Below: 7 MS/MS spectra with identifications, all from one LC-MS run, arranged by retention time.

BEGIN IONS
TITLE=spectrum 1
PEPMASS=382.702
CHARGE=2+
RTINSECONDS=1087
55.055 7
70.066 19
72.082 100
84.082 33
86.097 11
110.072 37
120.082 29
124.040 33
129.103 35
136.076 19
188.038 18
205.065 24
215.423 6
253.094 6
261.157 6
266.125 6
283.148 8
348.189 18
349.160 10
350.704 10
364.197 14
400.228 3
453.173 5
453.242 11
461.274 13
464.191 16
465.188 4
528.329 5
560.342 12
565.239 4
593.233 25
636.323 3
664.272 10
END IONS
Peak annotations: [(261.157, "y2"), (348.189, "y3"), (461.274, "y4"), (560.342, "y5"), (205.065, "b2"), (129.103, "y1-H2O"), (350.704, "precursor-CH4SO(2+)"), (72.082, "V immonium"), (84.082, "K-NH3 immonium"), (86.097, "L/I immonium")]
Proposed peptide: GM[Oxidation]VISNK 0.99

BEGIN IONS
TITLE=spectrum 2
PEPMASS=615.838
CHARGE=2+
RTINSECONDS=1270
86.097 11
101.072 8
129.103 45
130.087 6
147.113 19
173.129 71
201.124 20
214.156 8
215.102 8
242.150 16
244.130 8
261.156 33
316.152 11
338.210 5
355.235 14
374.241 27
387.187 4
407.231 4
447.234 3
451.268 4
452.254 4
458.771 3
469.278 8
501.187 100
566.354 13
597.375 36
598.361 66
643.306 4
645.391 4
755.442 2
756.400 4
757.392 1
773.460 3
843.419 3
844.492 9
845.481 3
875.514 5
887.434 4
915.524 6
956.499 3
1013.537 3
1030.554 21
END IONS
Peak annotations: [(147.113, "y1"), (645.391, "y5"), (773.460, "y6"), (844.492, "y7"), (915.524, "y8"), (1030.554, "y9"), (201.124, "b2"), (316.152, "b3"), (387.187, "b4"), (843.419, "b8"), (956.499, "b9"), (129.103, "y1-H2O"), (130.087, "y1-NH3"), (755.442, "y6-H2O"), (1013.537, "y9-NH3"), (173.129, "a2"), (86.097, "L/I immonium"), (101.072, "Q immonium")]
Proposed peptide: TVDAAQKEIQK 0.99

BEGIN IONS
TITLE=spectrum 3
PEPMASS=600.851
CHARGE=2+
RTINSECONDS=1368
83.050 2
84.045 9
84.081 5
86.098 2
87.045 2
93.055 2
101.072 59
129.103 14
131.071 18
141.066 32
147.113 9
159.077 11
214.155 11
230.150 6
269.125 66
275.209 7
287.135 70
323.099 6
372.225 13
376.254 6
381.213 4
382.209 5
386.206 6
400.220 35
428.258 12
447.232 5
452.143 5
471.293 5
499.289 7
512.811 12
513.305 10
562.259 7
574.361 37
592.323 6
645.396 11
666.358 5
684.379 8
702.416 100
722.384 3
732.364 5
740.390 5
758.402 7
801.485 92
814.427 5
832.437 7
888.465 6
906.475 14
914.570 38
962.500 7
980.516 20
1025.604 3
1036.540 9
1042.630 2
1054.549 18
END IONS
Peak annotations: [(147.113, "y1"), (275.209, "y2"), (376.254, "y3"), (574.361, "y5"), (645.396, "y6"), (702.416, "y7"), (801.485, "y8"), (914.570, "y9"), (1042.630, "y10"), (159.077, "b2"), (287.135, "b3"), (400.220, "b4"), (499.289, "b5"), (129.103, "y1-H2O"), (1025.604, "y10-NH3"), (512.811, "y10-H2O(2+)"), (513.305, "y10-NH3(2+)"), (141.066, "b2-H2O"), (269.125, "b3-H2O"), (382.209, "b4-H2O"), (372.225, "a4"), (471.293, "a5"), (230.150, "internal TK"), (84.045, "Q-NH3 immonium"), (84.081, "K-NH3 immonium"), (86.098, "L/I immonium"), (101.072, "Q immonium")]
Proposed peptide: GTQIVGAPTTKK 0.99

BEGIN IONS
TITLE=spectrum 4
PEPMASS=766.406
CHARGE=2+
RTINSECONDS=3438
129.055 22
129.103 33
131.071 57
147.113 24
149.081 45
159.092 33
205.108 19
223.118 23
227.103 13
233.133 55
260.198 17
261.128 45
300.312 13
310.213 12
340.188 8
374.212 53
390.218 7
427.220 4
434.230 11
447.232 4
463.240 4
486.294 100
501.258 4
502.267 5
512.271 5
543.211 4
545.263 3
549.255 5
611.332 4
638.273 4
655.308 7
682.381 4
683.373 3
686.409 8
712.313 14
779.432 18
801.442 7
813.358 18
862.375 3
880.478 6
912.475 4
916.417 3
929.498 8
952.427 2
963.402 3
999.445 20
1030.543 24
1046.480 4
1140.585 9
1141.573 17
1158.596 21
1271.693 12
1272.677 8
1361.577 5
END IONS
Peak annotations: [(147.113, "y1"), (260.198, "y2"), (486.294, "y4"), (686.409, "y6"), (801.442, "y7"), (929.498, "y8"), (1030.543, "y9"), (1158.596, "y10"), (1271.693, "y11"), (261.128, "b2"), (374.212, "b3"), (502.267, "b4"), (129.103, "y1-H2O"), (912.475, "y8-NH3"), (1140.585, "y10-H2O"), (1141.573, "y10-NH3"), (310.213, "b3-CH4SO"), (916.417, "b8-NH3"), (233.133, "a2"), (227.103, "internal PE"), (340.188, "internal IPE"), (427.220, "internal SIPE")]
Proposed peptide: M[Oxidation]LIQTQDSIPEIK 0.99

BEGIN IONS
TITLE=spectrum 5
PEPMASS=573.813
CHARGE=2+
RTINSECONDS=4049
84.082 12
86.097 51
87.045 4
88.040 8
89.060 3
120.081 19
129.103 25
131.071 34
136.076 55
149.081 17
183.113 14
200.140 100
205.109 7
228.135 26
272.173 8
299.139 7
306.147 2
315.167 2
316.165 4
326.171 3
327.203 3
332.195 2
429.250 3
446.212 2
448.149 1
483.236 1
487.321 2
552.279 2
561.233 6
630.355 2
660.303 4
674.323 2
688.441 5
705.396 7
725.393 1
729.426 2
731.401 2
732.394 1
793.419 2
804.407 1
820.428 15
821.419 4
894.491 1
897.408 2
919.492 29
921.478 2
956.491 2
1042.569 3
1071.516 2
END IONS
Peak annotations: [(487.321, "y4"), (705.396, "y6"), (820.428, "y7"), (919.492, "y8"), (228.135, "b2"), (327.203, "b3"), (660.303, "b6"), (129.103, "y1-H2O"), (200.140, "a2"), (315.167, "internal SNL"), (448.149, "internal DMSN"), (84.082, "K-NH3 immonium"), (86.097, "L/I immonium"), (88.040, "D immonium")]
Proposed peptide: NIVDMSNLIK 0.90

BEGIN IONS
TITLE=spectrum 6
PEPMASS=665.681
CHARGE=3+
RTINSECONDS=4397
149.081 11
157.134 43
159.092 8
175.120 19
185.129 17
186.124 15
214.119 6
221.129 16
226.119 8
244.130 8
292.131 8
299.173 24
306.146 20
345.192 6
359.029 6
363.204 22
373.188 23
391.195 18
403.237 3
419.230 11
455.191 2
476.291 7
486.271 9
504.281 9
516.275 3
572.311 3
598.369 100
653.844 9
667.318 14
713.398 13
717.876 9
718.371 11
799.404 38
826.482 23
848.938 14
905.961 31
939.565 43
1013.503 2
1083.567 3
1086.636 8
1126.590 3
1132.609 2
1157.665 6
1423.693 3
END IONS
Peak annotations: [(175.120, "y1"), (572.311, "y10(2+)"), (653.844, "y11(2+)"), (717.876, "y12(2+)"), (799.404, "y13(2+)"), (848.938, "y14(2+)"), (905.961, "y15(2+)"), (185.129, "b2"), (299.173, "b3"), (1013.503, "y9-NH3"), (1126.590, "y10-NH3"), (157.134, "a2"), (455.191, "internal YQY")]
Proposed peptide: AINVYQYILEEGGRVDR 0.90

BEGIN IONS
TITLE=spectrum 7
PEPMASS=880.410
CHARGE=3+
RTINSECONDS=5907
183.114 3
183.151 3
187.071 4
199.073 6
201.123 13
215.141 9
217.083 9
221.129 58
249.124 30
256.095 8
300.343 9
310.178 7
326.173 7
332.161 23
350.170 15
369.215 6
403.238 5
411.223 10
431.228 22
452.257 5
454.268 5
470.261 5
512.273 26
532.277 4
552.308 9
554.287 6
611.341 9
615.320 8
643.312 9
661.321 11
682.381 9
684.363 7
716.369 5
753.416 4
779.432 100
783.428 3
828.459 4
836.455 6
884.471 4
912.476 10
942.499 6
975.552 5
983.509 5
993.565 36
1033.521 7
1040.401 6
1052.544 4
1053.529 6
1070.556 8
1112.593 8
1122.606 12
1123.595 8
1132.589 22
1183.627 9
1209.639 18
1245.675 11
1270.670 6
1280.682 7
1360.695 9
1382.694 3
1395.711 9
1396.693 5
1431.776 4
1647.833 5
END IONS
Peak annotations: [(552.308, "y4"), (828.459, "y6"), (942.499, "y7"), (1070.556, "y8"), (1183.627, "y9"), (1270.670, "y10"), (1040.401, "b9"), (1052.544, "y8-H2O"), (1053.529, "y8-NH3"), (1382.694, "y11-NH3")]
Proposed peptide: NM[Oxidation]SFSDINDLSESIQNYLYLEK 0.90
Probable co-eluting peptide: TFTVTEKPEVIDASELTPAVTTYK/3 at m/z 880.79, with b2 249.124, y2 310.178, b3 350.170, y3 411.223, y4 512.273, y5 611.341, y6 682.381, y7 779.432, y9 993.565, b9 1033.521, y10 1122.606, b10 1132.589, y11 1209.639, b11 1245.675, y12 1280.682, y13 1395.711

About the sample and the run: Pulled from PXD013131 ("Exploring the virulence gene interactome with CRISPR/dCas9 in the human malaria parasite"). Sample origin: Plasmodium falciparum 3D7. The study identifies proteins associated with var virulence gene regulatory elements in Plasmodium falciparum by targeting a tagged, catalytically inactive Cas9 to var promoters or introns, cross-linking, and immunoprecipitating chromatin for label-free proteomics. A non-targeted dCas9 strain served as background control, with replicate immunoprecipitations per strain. Recorded for this sample: strain: 3D7. The proteins had been digested by trypsin. MS/MS on Q Exactive HF-X, fragmentation by HCD.